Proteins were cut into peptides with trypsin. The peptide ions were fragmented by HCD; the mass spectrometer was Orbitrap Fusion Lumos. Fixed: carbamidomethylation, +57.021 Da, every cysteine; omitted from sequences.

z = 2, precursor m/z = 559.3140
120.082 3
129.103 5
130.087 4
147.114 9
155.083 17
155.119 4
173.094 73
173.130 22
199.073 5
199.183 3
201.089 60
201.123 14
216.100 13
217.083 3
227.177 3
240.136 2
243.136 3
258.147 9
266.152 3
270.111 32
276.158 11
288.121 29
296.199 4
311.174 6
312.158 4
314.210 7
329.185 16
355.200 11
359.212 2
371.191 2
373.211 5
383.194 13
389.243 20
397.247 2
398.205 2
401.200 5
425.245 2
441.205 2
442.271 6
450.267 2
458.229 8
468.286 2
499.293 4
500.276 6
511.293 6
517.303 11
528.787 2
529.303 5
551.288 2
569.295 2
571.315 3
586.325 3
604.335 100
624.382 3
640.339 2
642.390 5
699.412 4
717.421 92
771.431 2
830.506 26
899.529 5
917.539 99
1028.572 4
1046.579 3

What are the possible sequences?
AESLISQLEK
Assignment confidence: near certain

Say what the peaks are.
| m/z | ion |
|---|---|
| 129.103 | y1-H2O |
| 130.087 | y1-NH3 |
| 147.114 | y1 |
| 173.094 | a2 |
| 199.073 | int. ES-H2O |
| 199.183 | int. LI-CO |
| 201.089 | b2 |
| 216.100 | int. SQ |
| 217.083 | int. ES |
| 227.177 | int. LI |
| 243.136 | int. LE |
| 258.147 | y2-H2O |
| 270.111 | b3-H2O |
| 276.158 | y2 |
| 288.121 | b3 |
| 296.199 | int. SLI-H2O |
| 311.174 | int. ISQ-H2O |
| 314.210 | int. SLI |
| 329.185 | int. ISQ |
| 359.212 | y6 2+ |
| 383.194 | b4-H2O |
| 389.243 | y3 |
| 442.271 | int. LISQ |
| 450.267 | y8-H2O 2+ |
| 458.229 | int. SQLE |
| 499.293 | y4-H2O |
| 500.276 | y4-NH3 |
| 517.303 | y4 |
| 586.325 | y5-H2O |
| 604.335 | y5 |
| 699.412 | y6-H2O |
| 717.421 | y6 |
| 830.506 | y7 |
| 899.529 | y8-H2O |
| 917.539 | y8 |
| 1028.572 | y9-H2O |
| 1046.579 | y9 |

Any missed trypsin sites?
There are none.

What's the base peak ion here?
m/z 604.335 is assigned as y5, that is, the last 5 residues (SQLEK), charge 1+.